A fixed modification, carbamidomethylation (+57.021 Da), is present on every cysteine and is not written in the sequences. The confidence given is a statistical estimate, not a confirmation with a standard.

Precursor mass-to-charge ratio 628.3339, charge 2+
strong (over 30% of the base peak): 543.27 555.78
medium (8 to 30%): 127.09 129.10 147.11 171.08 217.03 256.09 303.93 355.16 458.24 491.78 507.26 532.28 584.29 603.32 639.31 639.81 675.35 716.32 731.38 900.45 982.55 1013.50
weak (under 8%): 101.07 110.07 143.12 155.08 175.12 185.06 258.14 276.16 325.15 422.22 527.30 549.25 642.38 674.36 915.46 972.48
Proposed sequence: DSAPDKPVAVEK 90%
PTMs: none | Protein match: Histone-lysine N-methyltransferase EHMT1 (Ehmt1, Q5DW34) | Position in protein: 995-1006 | Order not fixed by the main ion series: D1-S2, P4-K6, P7-V10
What each peak is:
mz,ion
129.10,y(1)-H2O+
147.11,y(1)+
185.06,b(2)-H2O+
256.09,b(3)-H2O+
258.14,y(2)-H2O+
276.16,y(2)+
491.78,y(9)++
527.30,y(10)++
642.38,y(6)+
982.55,y(9)+

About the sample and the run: Sample: Mus musculus. Conditions of this sample: genotype: wild type; health: healthy. The sample was digested using trypsin. The spectra come from Q Exactive HF-X, and fragmentation was by HCD.